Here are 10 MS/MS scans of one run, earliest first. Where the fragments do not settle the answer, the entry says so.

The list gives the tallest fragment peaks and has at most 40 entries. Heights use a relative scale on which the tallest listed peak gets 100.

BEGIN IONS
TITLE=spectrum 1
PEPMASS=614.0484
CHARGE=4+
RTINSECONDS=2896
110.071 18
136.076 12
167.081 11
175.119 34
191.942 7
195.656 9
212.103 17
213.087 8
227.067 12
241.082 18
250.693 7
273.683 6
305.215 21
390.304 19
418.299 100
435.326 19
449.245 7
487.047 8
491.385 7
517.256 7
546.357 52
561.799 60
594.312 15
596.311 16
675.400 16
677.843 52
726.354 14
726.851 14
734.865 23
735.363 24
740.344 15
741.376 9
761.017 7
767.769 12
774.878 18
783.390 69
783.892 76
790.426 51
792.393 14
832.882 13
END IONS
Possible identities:
- [TMTpro]-LQEDPNYS[Phospho]PQRFPNAHR 99%
Backbone bonds with an ion: 9 of 16
Marked peaks:
y1 175.119
y5 594.312
y6 741.376
y7^2 449.245
y9^2 561.799
b1 418.299
b2 546.357
b3 675.400
b4 790.426
y10-H3PO4^2 596.311
y11-H3PO4^2 677.843
y12-H3PO4^2 734.865
y13-H3PO4^2 783.390
a1 390.304
PN internal 212.103
DP internal 213.087
imm(H) 110.071
imm(Y) 136.076
cleaved tag 305.215
y12-H3PO4^2 13C 735.363
y13-H3PO4^2 13C 783.892

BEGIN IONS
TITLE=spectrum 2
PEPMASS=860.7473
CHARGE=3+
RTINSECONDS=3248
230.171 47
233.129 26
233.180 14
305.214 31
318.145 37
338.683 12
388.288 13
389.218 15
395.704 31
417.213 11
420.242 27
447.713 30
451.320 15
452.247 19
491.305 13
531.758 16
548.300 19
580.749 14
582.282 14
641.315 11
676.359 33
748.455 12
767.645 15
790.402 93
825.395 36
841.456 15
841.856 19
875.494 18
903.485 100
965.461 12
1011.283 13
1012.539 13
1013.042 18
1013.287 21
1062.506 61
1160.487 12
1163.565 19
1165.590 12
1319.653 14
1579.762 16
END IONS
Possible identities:
- [TMTpro]-DQQNLPYGVTPAS[Phospho]PSGHSQGR 99%
Backbone bonds with an ion: 8 of 20
Marked peaks:
y6 641.315
y8 825.395
y11 1160.487
y11^2 580.749
b1 420.242
b2 548.300
b3 676.359
b4 790.402
b5 903.485
y9-H3PO4^2 447.713
y10-H3PO4 965.461
y11-H3PO4 1062.506
y11-H3PO4^2 531.758
y12-H3PO4 1163.565
y12-H3PO4^2 582.282
y14-H3PO4 1319.653
y16-H3PO4 1579.762
a5 875.494
PYG internal 318.145
PYGV internal 417.213
cleaved tag 305.214

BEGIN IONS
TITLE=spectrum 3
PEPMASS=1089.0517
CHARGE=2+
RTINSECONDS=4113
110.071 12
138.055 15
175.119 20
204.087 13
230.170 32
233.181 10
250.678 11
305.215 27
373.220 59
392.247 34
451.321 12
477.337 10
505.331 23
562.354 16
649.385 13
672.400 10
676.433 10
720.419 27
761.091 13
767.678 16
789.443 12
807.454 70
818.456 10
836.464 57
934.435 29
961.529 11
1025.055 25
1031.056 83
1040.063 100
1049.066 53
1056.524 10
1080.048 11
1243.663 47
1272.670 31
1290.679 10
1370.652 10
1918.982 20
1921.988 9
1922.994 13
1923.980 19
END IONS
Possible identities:
- [TMTpro]-SIGSASPGPGQPPLSS[Phospho]PTR 90%
- [TMTpro]-SIGSASPGPGQPPLS[Phospho]SPTR 10%
The site of the modification is ambiguous.
Backbone bonds with an ion: 10 of 18
Marked peaks (top candidate):
y1 175.119
y3 373.220
y8 934.435
y13 1370.652
b1 392.247
b2 505.331
b3 562.354
b4 649.385
b5 720.419
b6 807.454
b8 961.529
b11 1243.663
y8-H3PO4 836.464
y13-H3PO4 1272.670
b6-H2O 789.443
a2 477.337
p-H3PO4^2 1040.063
p-H2O^2 1080.048
cleaved tag 305.215

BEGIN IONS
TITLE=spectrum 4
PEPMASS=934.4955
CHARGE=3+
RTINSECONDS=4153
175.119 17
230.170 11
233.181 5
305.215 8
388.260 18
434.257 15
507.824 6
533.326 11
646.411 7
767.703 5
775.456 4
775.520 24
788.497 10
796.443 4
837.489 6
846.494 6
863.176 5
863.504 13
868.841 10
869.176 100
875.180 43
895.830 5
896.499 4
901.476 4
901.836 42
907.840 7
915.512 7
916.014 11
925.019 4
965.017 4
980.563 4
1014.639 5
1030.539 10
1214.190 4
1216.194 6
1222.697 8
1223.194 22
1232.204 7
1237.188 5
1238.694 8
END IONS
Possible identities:
- [TMTpro]-EVIEAS[Phospho]DK[TMTpro]EGLS[Phospho]PAK[TMTpro]R 99%
Backbone bonds with an ion: 8 of 15
Marked peaks:
y1 175.119
y4 775.520
y4^2 388.260
y9^2 837.489
b1 434.257
b2 533.326
b3 646.411
b4 775.456
b5 846.494
y7-H3PO4 1014.639
y7-H3PO4^2 507.824
y9-H3PO4^2 788.497
y12-H3PO4^2 965.017
b6-H3PO4 915.512
b7-H3PO4 1030.539
b9-H3PO4^2 796.443
p-H3PO4^3 901.836
cleaved tag 305.215

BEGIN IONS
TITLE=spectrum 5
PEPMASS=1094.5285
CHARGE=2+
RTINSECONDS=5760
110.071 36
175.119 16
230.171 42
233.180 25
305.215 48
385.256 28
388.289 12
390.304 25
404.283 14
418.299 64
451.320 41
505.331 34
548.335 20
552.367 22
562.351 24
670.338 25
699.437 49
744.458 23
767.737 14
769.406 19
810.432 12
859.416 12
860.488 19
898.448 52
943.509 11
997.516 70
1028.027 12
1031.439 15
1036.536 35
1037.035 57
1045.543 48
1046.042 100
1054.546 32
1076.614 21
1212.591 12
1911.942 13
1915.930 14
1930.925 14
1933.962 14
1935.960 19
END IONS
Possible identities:
- [TMTpro]-LSGPSNSS[Phospho]MEDFTK[TMTpro] 45%
- [TMTpro]-LSGPSNS[Phospho]SMEDFTK[TMTpro] 40%
- [TMTpro]-LSGPS[Phospho]NSSMEDFTK[TMTpro] 10%
The site of the modification is ambiguous.
Marked peaks (top candidate):
y1 451.320
y2 552.367
y3 699.437
y5 943.509
b1 418.299
b2 505.331
b3 562.351
b6 860.488
a1 390.304
p-H3PO4^2 1045.543
cleaved tag 305.215
p-H3PO4^2 13C 1046.042

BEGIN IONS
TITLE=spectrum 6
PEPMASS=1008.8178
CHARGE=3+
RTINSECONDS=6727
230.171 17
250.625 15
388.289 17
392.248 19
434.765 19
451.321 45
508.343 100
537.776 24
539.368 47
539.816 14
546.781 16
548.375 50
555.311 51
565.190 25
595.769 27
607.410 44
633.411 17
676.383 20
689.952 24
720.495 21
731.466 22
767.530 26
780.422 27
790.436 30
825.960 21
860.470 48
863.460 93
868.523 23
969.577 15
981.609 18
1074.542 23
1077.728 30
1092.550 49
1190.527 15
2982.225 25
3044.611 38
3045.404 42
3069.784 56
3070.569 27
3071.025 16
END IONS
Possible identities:
- [TMTpro]-SYPQT[Phospho]PPPS[Phospho]PSVDEPNM[Oxidation]LVGK[TMTpro] 70%
- [TMTpro]-SYPQT[Phospho]PPPSPS[Phospho]VDEPNM[Oxidation]LVGK[TMTpro] 15%
The site of the modification is ambiguous.
Marked peaks (top candidate):
y1 451.321
y2 508.343
y3 607.410
y4 720.495
y7^2 539.816
b1 392.248
b2 555.311
b4 780.422
b5-H3PO4 863.460

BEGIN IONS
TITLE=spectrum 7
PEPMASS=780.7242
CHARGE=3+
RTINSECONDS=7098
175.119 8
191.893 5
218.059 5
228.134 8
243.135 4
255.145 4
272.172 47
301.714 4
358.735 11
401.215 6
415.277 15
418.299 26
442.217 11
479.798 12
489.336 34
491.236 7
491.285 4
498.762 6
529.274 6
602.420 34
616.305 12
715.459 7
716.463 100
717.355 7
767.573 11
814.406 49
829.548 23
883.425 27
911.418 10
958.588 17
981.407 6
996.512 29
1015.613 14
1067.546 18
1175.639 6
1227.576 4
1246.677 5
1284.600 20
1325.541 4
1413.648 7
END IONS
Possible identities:
- [TMTpro]-IALNLEGC[Carbamidomethyl]ALS[Phospho]PTSQEPR 99%
Backbone bonds with an ion: 17 of 17
Marked peaks:
y1 175.119
y2 272.172
y3 401.215
y4 529.274
y5 616.305
y6 717.355
y7 814.406
y8 981.407
b1 418.299
b2 489.336
b3 602.420
b4 716.463
b5 829.548
b6 958.588
b7 1015.613
b8 1175.639
b9 1246.677
y2-NH3 255.145
y8-H3PO4 883.425
y8-H3PO4^2 442.217
y9-H3PO4 996.512
y9-H3PO4^2 498.762
y10-H3PO4 1067.546
y11-H3PO4 1227.576
y12-H3PO4 1284.600
y13-H3PO4 1413.648
GC[Carbamidomethyl] internal 218.059
LN internal 228.134
LE internal 243.135

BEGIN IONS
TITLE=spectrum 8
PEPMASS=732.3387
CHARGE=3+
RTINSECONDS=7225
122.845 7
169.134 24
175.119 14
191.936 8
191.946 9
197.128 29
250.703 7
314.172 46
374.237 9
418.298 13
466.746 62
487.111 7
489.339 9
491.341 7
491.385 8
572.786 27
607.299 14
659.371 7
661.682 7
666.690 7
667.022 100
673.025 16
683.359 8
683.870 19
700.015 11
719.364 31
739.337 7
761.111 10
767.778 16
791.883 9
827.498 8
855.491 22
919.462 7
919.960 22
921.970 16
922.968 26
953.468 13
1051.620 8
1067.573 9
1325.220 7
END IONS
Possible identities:
- [TMTpro]-LALS[Phospho]DS[Phospho]PDGRPGGFWR 90%
Backbone bonds with an ion: 6 of 15
Marked peaks:
y1 175.119
y6 719.364
y8^2 466.746
y10^2 572.786
b1 418.298
b2 489.339
y11-H3PO4^2 607.299
b6-H3PO4 953.468

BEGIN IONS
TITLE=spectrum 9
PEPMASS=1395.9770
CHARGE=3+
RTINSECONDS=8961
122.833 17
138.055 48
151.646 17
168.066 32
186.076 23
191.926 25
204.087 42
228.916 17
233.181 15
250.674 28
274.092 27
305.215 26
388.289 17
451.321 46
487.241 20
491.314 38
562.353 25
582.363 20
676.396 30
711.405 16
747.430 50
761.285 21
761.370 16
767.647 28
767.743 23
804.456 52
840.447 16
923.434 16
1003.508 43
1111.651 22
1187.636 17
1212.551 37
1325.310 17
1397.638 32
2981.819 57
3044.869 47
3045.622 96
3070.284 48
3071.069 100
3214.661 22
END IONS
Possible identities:
- [TMTpro]-SGGGLAGPPLGSGGPT[Phospho]PPAAADSDSEDS[Phospho]EAIYEEMK[TMTpro] 15%
- [TMTpro]-SGGGLAGPPLGS[Phospho]GGPT[Phospho]PPAAADSDSEDSEAIYEEMK[TMTpro] 15%
- [TMTpro]-SGGGLAGPPLGSGGPT[Phospho]PPAAADSDS[Phospho]EDSEAIYEEMK[TMTpro] 10%
- [TMTpro]-SGGGLAGPPLGSGGPT[Phospho]PPAAADS[Phospho]DSEDSEAIYEEMK[TMTpro] 10%
The site of the modification is ambiguous.
Marked peaks (top candidate):
y1 451.321
y2 582.363
y3 711.405
y4 840.447
y5 1003.508
y7 1187.636
b5 676.396
b6 747.430
b7 804.456
b10 1111.651
b30 3070.284
cleaved tag 305.215

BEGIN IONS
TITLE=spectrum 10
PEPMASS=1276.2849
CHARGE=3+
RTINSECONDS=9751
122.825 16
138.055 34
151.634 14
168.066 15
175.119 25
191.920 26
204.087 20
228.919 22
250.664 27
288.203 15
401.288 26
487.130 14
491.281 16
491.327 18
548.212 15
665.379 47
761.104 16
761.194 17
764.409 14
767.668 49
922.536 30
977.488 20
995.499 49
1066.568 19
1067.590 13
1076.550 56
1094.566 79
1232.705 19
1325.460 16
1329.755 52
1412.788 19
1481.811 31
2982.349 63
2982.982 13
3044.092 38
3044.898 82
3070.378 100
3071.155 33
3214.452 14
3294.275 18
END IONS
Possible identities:
- [TMTpro]-DSVASGSSVPSS[Phospho]PVSESVLC[Carbamidomethyl]T[Phospho]PPNVTYASVILR 50%
- [TMTpro]-DSVASGSSVPS[Phospho]SPVSESVLC[Carbamidomethyl]T[Phospho]PPNVTYASVILR 10%
- [TMTpro]-DSVASGSSVPSSPVSES[Phospho]VLC[Carbamidomethyl]T[Phospho]PPNVTYASVILR 5%
- [TMTpro]-DSVASGSSVPSSPVS[Phospho]ESVLC[Carbamidomethyl]T[Phospho]PPNVTYASVILR 5%
The site of the modification is ambiguous.
Marked peaks (top candidate):
y1 175.119
y2 288.203
y3 401.288
y8 922.536
y11 1232.705
y12 1329.755
y12^2 665.379
b5 764.409
b8 995.499
b9 1094.566
y13-H3PO4 1412.788
b8-H2O 977.488
b9-H2O 1076.550
a9 1066.568
PSS[Phospho]PV internal 548.212

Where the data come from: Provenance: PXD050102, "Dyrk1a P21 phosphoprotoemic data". Source species: Mus musculus. Sample conditions: material: whole brain; time: postnatal day 21; extract: phosphopeptide immunoaffinity enrichment. Digestion: trypsin. Instrument: Orbitrap Fusion; fragmentation: HCD.